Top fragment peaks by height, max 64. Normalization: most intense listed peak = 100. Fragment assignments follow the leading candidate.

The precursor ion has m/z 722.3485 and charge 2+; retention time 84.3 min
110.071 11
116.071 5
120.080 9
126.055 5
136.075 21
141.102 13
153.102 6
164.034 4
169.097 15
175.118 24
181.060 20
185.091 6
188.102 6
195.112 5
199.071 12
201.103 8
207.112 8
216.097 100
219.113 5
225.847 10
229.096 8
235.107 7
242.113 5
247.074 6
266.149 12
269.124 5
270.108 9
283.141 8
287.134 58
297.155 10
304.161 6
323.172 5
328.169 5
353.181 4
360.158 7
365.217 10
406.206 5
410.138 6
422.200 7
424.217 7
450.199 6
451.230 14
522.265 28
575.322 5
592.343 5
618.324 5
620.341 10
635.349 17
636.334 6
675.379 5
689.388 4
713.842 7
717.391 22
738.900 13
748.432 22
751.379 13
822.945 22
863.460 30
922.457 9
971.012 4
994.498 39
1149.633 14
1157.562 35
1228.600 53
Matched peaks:
y1	175.118
y2	304.161
y3	451.230
y4	522.265
y5	635.349
y6	748.432
y7	863.460
y8	994.498
y9	1157.562
y10	1228.600
b2	216.097
b3	287.134
b4	450.199
y5-NH3	618.324
b2-NH3	199.071
b3-H2O	269.124
b3-NH3	270.108
a2	188.102
a4	422.200
p-NH3(2+)	713.842
int(AY-CO)	207.112
int(AF)	219.113
int(AY)	235.107
int(MD)	247.074
int(MDL)	360.158
int(YMD)	410.138
F immonium	120.080
Y immonium	136.075
Best candidate: SQAYMDLLAFER
Match confidence: 99%
Alternative assignments: none close
Modifications: none | Elemental formula: C64H98N16O20S | Calculated monoisotopic mass: 1442.6864 Da | Cleavages seen: 10 of 11 | Observed mass: 1442.682 Da | Order taken from the database: S1-Q2

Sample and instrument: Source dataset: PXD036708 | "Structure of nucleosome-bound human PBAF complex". Taxon: Homo sapiens. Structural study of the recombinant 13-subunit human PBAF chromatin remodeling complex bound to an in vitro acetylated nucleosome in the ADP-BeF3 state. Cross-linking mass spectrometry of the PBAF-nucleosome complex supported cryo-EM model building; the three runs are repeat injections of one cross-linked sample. Conditions of this sample: strain: Expi293F; material: purified recombinant PBAF complex bound to acetylated nucleosome; treatment: DSS cross-linking with ADP-BeF3. Enzyme: trypsin. Fragmentation by HCD; spectra measured on Q Exactive.